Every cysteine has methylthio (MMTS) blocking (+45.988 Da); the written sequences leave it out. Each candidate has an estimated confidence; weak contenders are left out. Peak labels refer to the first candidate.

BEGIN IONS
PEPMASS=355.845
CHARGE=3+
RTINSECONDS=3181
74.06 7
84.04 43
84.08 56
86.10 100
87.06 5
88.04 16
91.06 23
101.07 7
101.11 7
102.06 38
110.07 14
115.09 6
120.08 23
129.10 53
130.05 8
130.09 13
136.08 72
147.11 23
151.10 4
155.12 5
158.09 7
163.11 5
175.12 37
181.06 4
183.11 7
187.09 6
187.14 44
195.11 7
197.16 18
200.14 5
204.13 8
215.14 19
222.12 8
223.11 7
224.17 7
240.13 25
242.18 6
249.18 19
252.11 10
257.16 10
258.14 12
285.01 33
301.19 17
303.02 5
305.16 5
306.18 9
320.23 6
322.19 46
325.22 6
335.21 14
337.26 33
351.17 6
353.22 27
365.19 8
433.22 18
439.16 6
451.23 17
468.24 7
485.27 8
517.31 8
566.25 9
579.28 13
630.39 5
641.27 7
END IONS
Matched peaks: imm. E-H2O at 84.04; imm. K-NH3 at 84.08; imm. L/I at 86.10; imm. D at 88.04; imm. K at 101.11; a1 at 102.06; imm. F at 120.08; y1-NH3 at 158.09; y1 at 175.12; b2-H2O at 240.13; b2 at 258.14; y2-NH3 at 305.16; y2 at 322.19; b3-H2O at 353.22; y3-H2O at 433.22; y3 at 451.23; y4 at 566.25
Interpretation: EKIEDEFR
Estimated confidence: 99%
Calculated mass: 1064.5138 Da | Bond coverage: 5 of 7 | Taxon: Saccharomyces cerevisiae

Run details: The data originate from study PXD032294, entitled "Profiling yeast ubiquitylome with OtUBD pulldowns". Origin (species): Saccharomyces cerevisiae. Sample details: material: whole cell lysate, affinity pulldown eluate; medium: YPD; time: mid-exponential phase. Proteolysis: trypsin. MS used: Q Exactive.